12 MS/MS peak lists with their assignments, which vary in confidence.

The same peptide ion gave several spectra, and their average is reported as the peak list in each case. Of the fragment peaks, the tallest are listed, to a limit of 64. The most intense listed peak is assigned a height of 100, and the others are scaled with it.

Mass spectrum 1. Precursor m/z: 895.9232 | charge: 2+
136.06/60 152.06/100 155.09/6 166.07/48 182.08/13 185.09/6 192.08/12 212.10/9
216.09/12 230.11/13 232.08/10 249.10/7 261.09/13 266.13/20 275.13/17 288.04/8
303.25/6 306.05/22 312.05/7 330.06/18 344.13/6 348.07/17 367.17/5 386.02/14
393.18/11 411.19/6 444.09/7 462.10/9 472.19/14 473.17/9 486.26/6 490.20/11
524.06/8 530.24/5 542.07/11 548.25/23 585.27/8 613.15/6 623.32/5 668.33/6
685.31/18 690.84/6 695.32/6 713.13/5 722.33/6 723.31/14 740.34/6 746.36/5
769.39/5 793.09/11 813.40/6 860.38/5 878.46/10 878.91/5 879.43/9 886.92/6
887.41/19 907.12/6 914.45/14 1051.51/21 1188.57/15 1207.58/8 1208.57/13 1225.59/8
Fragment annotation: {"y4": 548.25, "y8": 1051.51, "parent-NH3²⁺": 887.41, "y5": 685.31, "y9": 1188.57, "b4-H2O": 472.19, "b6-NH3": 723.31, "y7": 914.45, "y1": 182.08, "b2": 230.11, "y3-H2O": 393.18, "b4": 490.20, "b4-NH3": 473.17, "b2-H2O": 212.10, "b5-H2O": 585.27, "b10-H2O": 1225.59, "y3": 411.19, "y6": 813.40, "b3-NH3": 344.13, "b6-H2O": 722.33, "b6": 740.34, "b11²⁺": 690.84, "parent-H2O²⁺": 886.92, "internal HQT": 367.17, "y4-H2O": 530.24, "b7-NH3": 860.38, "b12-NH3²⁺": 746.36}
Proposed sequence: QTMEIHHTKHHQTY - 99%
Theoretical neutral mass: 1789.8318 Da | Bond coverage: 10 of 13 | Source protein: Superoxide dismutase [Mn] (sodA, P00448) | Residues the ladder does not order: Q1-T2, M3-E4, Q12-T13

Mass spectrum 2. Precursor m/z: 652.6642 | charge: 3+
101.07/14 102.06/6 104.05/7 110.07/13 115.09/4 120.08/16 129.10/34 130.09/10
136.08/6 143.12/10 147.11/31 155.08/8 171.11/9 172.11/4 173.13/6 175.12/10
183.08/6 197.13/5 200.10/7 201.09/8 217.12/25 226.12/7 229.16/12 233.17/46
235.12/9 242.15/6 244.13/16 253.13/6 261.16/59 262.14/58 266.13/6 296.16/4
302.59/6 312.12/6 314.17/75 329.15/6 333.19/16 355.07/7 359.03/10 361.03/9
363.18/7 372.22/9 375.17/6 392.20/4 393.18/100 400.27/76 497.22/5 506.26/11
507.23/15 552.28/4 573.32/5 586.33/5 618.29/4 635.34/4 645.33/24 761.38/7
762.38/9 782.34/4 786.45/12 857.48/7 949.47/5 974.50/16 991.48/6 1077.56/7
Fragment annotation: {"y3": 400.27, "y1-H2O": 129.10, "y1": 147.11, "a1": 101.07, "y7": 786.45, "y1-NH3": 130.09, "y8": 857.48, "b2": 200.10, "immonium E": 102.06, "b3": 329.15, "b2-NH3": 183.08, "b3-NH3": 312.12, "y5": 586.33, "a2": 172.11, "b5-H2O": 552.28}
Proposed sequence: QAELQQTNDAATVADPRK - 90%
Theoretical neutral mass: 1954.9708 Da | Bond coverage: 7 of 17 | Source protein: Ion-translocating oxidoreductase complex subunit C (rsxC, P77611) | Residues the ladder does not order: Q1-A2, L4-A10, T12-V13, A14-D15, P16-R17

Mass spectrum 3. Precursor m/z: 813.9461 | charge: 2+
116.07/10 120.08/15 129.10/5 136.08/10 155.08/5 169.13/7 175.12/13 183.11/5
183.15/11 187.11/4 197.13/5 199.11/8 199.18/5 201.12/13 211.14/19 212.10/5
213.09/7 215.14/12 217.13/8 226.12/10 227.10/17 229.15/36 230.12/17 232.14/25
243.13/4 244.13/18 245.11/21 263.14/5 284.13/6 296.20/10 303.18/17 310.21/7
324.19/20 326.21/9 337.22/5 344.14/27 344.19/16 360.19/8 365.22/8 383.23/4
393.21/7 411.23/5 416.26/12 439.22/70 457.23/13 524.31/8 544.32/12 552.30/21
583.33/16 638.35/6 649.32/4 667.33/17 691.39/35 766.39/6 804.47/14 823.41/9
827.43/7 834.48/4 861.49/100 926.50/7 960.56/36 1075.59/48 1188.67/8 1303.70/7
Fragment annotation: {"y8": 861.49, "b4": 439.22, "y10": 1075.59, "y9": 960.56, "y6": 691.39, "internal DLD": 344.14, "y2": 232.14, "b5": 552.30, "b3": 324.19, "y3": 303.18, "b6": 667.33, "immonium F": 120.08, "y7": 804.47, "internal IDLD": 457.23, "y1": 175.12, "y5": 544.32, "y4": 416.26, "a3": 296.20, "b8": 823.41, "a5": 524.31, "y11": 1188.67, "y12": 1303.70, "b7": 766.39, "a2": 183.11, "a4": 411.23, "b6-H2O": 649.32}
Proposed sequence: Q[-17.0265]VIDLDVGLFQLAGR - 99%
Theoretical neutral mass: 1625.8777 Da | Bond coverage: 12 of 14 | Source protein: NAD-capped RNA hydrolase NudC (nudC, P32664) | Residues the ladder does not order: Q1-I3

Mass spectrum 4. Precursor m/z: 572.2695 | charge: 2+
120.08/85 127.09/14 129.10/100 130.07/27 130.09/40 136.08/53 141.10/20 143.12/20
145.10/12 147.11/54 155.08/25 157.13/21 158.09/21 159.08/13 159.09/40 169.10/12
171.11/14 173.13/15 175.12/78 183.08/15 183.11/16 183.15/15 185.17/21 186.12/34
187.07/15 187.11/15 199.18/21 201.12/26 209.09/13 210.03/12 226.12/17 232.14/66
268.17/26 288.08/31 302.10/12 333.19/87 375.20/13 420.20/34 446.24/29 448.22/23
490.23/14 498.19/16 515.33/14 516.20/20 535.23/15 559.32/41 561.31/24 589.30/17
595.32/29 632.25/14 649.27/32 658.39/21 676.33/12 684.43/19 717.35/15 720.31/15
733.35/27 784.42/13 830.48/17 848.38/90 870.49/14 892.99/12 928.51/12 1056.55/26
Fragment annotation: {"y1-H2O": 129.10, "y7": 848.38, "y2": 333.19, "y1": 147.11, "y1-NH3": 130.09, "immonium W": 159.09, "internal N[+0.9840]GD": 288.08, "y6": 733.35, "a3": 268.17, "a2": 155.08, "y4": 561.31, "y3": 448.22, "b2": 183.08, "y5": 676.33}
Proposed sequence: Q[-17.0265]AIN[+0.9840]GDLDWK - 99%
Theoretical neutral mass: 1142.5244 Da | Bond coverage: 8 of 9 | Source protein: Fatty acid oxidation complex subunit alpha (fadB, P21177) | Residues the ladder does not order: Q1-A2

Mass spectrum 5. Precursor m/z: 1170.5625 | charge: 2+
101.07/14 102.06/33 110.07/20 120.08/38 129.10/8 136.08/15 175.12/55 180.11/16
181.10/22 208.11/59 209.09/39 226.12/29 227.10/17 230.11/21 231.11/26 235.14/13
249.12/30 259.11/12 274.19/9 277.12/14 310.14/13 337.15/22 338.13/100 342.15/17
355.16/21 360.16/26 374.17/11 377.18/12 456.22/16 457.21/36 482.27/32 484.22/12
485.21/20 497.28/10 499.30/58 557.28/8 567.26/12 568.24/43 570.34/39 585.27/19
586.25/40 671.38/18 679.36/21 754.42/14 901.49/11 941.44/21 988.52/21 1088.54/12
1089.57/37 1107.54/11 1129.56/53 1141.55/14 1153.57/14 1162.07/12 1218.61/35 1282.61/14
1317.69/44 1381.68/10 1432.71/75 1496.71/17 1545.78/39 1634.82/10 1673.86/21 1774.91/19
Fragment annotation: {"b3-NH3": 338.13, "y13-CH4SO": 1432.71, "b2-H2O": 208.11, "y4": 499.30, "y1": 175.12, "y12-CH4SO": 1317.69, "b5-NH3": 586.25, "y14-CH4SO": 1545.78, "b2-NH3": 209.09, "y5": 570.34, "immonium F": 120.08, "y10-CH4SO": 1089.57, "y11-CH4SO": 1218.61, "immonium E": 102.06, "y4-NH3": 482.27, "internal FT": 249.12, "b2": 226.12, "internal FT-H2O": 231.11, "b3-H2O": 337.15, "y15-CH4SO": 1673.86, "internal TQ": 230.11, "b8-H2O": 941.44, "b3": 355.16, "y9-CH4SO": 988.52, "b4-NH3": 485.21, "y16-CH4SO": 1774.91, "b5-H2O": 585.27, "y6": 671.38, "y13": 1496.71, "internal PE": 227.10, "internal EF": 277.12, "y7-CH4SO": 754.42, "y10": 1153.57, "a1": 101.07, "y11": 1282.61, "internal FTQ": 377.18, "internal EF-H2O": 259.11, "b4-H2O": 484.22, "y8-CH4SO": 901.49, "internal PEF": 374.17, "y12": 1381.68, "y2": 274.19}
Proposed sequence: QPEFTQIDVETSFM[+15.9949]TAPQVR - 99%
Theoretical neutral mass: 2339.1104 Da | Bond coverage: 11 of 19 | Source protein: Aspartate--tRNA ligase (aspS, P21889) | Residues the ladder does not order: Q1-P2, F4-I7, T11-M14, P17-Q18

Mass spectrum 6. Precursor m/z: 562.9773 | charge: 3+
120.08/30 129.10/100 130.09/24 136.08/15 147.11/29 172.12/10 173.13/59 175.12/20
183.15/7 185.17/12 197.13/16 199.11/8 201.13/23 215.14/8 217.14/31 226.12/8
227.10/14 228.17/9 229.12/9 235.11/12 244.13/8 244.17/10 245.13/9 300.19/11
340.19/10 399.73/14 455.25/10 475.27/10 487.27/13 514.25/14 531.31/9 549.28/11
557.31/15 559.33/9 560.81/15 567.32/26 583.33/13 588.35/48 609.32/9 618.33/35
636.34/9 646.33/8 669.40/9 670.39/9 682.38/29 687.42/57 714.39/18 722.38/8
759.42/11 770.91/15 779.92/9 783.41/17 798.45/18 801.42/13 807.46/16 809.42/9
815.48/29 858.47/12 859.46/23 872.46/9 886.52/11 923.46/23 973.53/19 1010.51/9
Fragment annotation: {"y1-H2O": 129.10, "y6": 687.42, "y5": 588.35, "y11²⁺": 618.33, "immonium F": 120.08, "y7": 815.48, "y12²⁺": 682.38, "y1": 147.11, "b5": 567.32, "y1-NH3": 130.09, "y7-NH3": 798.45, "b6": 714.39, "b7-H2O": 783.41, "a2": 197.13, "b14²⁺": 770.91, "y10²⁺": 560.81, "parent-NH3³⁺": 557.31, "y7-NH3²⁺": 399.73, "b7": 801.42, "y9²⁺": 487.27, "internal FS": 235.11, "y8": 886.52, "y12³⁺": 455.25, "y4": 475.27, "internal VK": 228.17, "y11-H2O²⁺": 609.32, "y6-NH3": 670.39, "b8": 872.46, "y2-H2O": 244.13}
Proposed sequence: Q[-17.0265]LVKDFSAQVLRGDK - 99%
Theoretical neutral mass: 1685.9101 Da | Bond coverage: 10 of 14 | Source protein: ATP-binding protein Uup (uup, P43672) | Residues the ladder does not order: Q1-V3, R12-D14

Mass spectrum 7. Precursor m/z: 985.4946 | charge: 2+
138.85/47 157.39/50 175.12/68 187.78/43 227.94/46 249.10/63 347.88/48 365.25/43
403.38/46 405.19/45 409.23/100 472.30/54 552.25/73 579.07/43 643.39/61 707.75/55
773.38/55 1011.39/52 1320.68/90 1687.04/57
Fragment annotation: {"y3": 409.23, "y1": 175.12, "b2": 249.10, "b4": 405.19}
Proposed sequence: Q[-17.0265]HVGFVFQNFNLFPHR - 90%
Theoretical neutral mass: 1968.9747 Da | Bond coverage: 4 of 15 | Source protein: L-cystine transport system ATP-binding protein TcyN (tcyN, P37774) | Residues the ladder does not order: Q1-H2, V3-G4, F5-F13, P14-H15

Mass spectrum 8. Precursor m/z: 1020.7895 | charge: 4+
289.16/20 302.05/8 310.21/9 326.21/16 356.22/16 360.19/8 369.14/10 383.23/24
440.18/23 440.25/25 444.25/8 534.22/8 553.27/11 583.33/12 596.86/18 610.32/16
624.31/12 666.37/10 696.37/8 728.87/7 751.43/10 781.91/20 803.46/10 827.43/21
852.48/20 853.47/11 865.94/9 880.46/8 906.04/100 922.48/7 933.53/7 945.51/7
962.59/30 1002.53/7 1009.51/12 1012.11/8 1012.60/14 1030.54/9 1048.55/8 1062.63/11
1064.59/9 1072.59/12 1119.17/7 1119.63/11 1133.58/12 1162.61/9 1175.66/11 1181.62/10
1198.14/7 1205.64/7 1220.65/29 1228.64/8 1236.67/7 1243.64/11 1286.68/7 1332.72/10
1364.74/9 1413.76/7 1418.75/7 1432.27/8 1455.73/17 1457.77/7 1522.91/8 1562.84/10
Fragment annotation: {"b4": 440.18, "y12": 1455.73, "b6": 624.31, "b5": 553.27, "b3": 369.14, "y28-NH3²⁺": 1562.84, "y7": 803.46, "y9": 1064.59, "y22-NH3²⁺": 1228.64, "y8-NH3": 933.53, "b27-NH3²⁺": 1418.75}
Proposed sequence: Q[-17.0265]QEALALSDELIAELKAHDVIVIAAPMYNFNISTQLK - 60% / none of these - 40%

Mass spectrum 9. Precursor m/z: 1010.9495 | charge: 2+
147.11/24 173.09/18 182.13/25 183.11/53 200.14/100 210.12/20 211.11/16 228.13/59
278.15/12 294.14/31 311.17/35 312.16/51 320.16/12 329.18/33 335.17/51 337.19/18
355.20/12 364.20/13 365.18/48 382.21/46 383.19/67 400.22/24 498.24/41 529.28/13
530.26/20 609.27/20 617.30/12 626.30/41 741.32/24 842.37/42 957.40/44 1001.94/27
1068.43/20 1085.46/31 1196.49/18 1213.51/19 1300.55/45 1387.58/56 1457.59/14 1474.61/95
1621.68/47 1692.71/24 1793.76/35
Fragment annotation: {"a2": 200.14, "y13": 1474.61, "b4-NH3": 383.19, "b2": 228.13, "y12": 1387.58, "b3-NH3": 312.16, "y3": 335.17, "y14": 1621.68, "b4-H2O": 382.21, "y11": 1300.55, "y8": 957.40, "y7": 842.37, "y4": 498.24, "y5": 626.30, "b3-H2O": 311.17, "y16": 1793.76, "b3": 329.18, "y9": 1085.46, "parent-H2O²⁺": 1001.94, "y15": 1692.71, "b4": 400.22, "y1": 147.11, "y6": 741.32, "b2-H2O": 210.12, "b5-NH3": 530.26, "y5-NH3": 609.27, "y9-NH3": 1068.43, "y10": 1213.51, "y10-NH3": 1196.49, "internal TA": 173.09, "b2-NH3": 211.11, "y13-NH3": 1457.59, "b5-H2O": 529.28, "internal TAF": 320.16, "y2": 278.15, "b6-NH3": 617.30}
Proposed sequence: QVTAFSSSQQDTDQYGMK - 99%
Theoretical neutral mass: 2019.8844 Da | Bond coverage: 16 of 17 | Residues the ladder does not order: Q1-V2

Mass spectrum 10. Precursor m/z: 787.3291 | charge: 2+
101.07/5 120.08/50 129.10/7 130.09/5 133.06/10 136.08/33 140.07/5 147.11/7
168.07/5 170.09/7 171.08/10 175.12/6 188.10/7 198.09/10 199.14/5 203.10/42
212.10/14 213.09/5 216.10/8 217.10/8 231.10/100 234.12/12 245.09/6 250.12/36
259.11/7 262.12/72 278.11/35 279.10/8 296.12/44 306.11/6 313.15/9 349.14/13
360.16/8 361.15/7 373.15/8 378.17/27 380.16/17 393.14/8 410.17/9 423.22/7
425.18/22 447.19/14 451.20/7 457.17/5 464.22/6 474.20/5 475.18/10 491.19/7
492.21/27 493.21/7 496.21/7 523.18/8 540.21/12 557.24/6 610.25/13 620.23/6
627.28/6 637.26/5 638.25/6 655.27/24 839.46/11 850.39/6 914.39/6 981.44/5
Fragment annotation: {"immonium F": 120.08, "b3-NH3": 296.12, "b2-H2O": 198.09, "b3": 313.15, "b4-H2O": 410.17, "b2": 216.10, "y1": 147.11, "y1-H2O": 129.10, "a2": 188.10, "y3": 423.22, "y8-CH4SO": 850.39, "y8": 914.39, "y1-NH3": 130.09, "y9-CH4SO": 981.44, "a1": 101.07}
Proposed sequence: QSPN[+0.9840]TMSDM[+15.9949]AAFEK - 70% / QSPN[+0.9840]TM[+15.9949]SDMAAFEK - 20%
Source protein: Cytochrome bo(3) ubiquinol oxidase subunit 2 (cyoA, P0ABJ1)

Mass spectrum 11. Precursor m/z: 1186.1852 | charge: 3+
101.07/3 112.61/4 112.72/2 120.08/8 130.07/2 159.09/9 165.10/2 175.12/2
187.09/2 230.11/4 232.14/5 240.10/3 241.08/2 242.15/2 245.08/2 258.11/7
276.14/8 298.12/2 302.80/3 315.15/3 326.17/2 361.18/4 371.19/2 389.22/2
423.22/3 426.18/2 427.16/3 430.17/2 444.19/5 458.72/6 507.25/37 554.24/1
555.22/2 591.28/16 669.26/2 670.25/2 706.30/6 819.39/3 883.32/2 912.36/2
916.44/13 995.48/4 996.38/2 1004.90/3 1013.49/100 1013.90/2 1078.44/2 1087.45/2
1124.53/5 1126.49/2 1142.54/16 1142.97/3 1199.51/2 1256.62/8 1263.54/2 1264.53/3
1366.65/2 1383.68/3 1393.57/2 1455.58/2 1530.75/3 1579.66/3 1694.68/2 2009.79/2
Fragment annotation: {"y9": 1013.49, "y9²⁺": 507.25, "y10": 1142.54, "y5": 591.28, "y8": 916.44, "immonium W": 159.09, "immonium F": 120.08, "internal FQ": 276.14, "b2": 258.11, "y6": 706.30, "y8²⁺": 458.72, "y2": 232.14, "y10-H2O": 1124.53, "b3": 444.19, "a2": 230.11, "y9-H2O": 995.48, "y3": 361.18, "b2-H2O": 240.10, "b18-NH3²⁺": 1142.97, "internal WQ": 315.15, "y7": 819.39, "b10-NH3": 1264.53, "b3-NH3": 427.16, "y12": 1383.68, "a1": 101.07, "b16-H2O²⁺": 1004.90, "b12-NH3": 1579.66, "y13": 1530.75, "internal PPLD": 423.22, "y12-NH3": 1366.65, "b5-H2O": 669.26, "b5-NH3": 670.25, "b11-NH3": 1393.57, "y1": 175.12, "b2-NH3": 241.08, "b13-NH3": 1694.68, "internal QL": 242.15, "b9-H2O": 1126.49, "internal QLE": 371.19, "b19-NH3²⁺": 1199.51, "b16-NH3": 2009.79, "b17-H2O²⁺": 1078.44, "b3-H2O": 426.18, "b17²⁺": 1087.45, "b4-NH3": 555.22, "internal DE": 245.08, "b16²⁺": 1013.90, "internal FQL": 389.22, "internal PLD": 326.17, "internal WQD": 430.17, "b4-H2O": 554.24}
Proposed sequence: QEWQDENTLHEWDEGEFQLEPPLDTEEGR - 99%
Theoretical neutral mass: 3555.5339 Da | Bond coverage: 13 of 28 | Residues the ladder does not order: Q1-E2, Q4-E16, Q18-L19, T25-E26

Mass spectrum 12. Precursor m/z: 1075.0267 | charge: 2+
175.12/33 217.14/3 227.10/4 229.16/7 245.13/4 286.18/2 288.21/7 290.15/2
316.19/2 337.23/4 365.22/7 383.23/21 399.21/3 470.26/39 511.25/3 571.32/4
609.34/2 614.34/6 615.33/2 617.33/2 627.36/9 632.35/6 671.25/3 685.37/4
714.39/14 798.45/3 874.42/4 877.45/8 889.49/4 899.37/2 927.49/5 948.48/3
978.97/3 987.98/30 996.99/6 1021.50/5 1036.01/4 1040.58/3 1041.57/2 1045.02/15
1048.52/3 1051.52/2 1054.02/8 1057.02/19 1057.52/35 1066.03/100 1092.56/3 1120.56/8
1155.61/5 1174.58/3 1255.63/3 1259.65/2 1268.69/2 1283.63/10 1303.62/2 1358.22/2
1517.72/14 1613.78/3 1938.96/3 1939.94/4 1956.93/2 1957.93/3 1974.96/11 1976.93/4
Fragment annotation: {"parent-H2O²⁺": 1066.03, "y1": 175.12, "b16²⁺": 987.98, "b12": 1517.72, "b16": 1974.96, "y5": 632.35, "y5-H2O": 614.34, "internal PE": 227.10, "b9": 1174.58, "b16-NH3": 1957.93, "b16-H2O²⁺": 978.97, "b7": 948.48, "y2": 290.15, "b10": 1303.62, "b16-H2O": 1956.93}
Proposed sequence: Q[-17.0265]LSFFWRPEEVDVSRDR - 90%
Theoretical neutral mass: 2148.0389 Da | Bond coverage: 6 of 16 | Source protein: Ribonucleoside-diphosphate reductase 1 subunit beta (nrdB, P69924) | Residues the ladder does not order: Q1-R7, P8-E9, V11-D12, V13-R15

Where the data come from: Derived from Escherichia coli. Fragmentation technique: HCD.